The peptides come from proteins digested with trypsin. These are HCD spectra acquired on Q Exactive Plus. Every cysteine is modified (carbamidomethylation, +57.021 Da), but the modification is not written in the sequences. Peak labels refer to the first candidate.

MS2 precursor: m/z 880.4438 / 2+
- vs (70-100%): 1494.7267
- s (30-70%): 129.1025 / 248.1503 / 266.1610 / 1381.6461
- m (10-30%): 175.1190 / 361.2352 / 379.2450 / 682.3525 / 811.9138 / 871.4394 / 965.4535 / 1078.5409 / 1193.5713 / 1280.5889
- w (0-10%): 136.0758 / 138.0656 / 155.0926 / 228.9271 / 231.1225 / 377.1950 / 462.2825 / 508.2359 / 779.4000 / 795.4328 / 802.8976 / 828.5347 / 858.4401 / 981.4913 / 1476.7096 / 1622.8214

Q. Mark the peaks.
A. 175.12 -> y1, 377.20 -> y3, 508.24 -> y4, 965.45 -> y9, 1078.54 -> y10, 1193.57 -> y11, 1280.59 -> y12, 1381.65 -> y13, 1494.73 -> y14, 1622.82 -> y15, 811.91 -> y15^2, 266.16 -> b2, 379.25 -> b3, 682.35 -> b6, 795.43 -> b7, 981.49 -> b9, 1476.71 -> y14-18, 248.15 -> b2-18, 361.24 -> b3-18, 462.28 -> b4-18, 871.44 -> p-18^2

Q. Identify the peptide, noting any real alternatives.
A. HKLTSDLGETAVMAMR
Probability correct: 99%
Close rivals: none

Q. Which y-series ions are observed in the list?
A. y1, y3, y4, y9, y10, y11, y12, y13, y14 and y15.

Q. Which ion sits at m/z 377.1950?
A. The signal at m/z 377.1950 corresponds to y3, namely the last 3 residues (AMR), charge 1+.

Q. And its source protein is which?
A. beta-glucosidase (CCNA_03149, A0A0H3CBJ4), residues 354 to 369.

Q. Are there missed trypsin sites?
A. Missed after K2; count 1.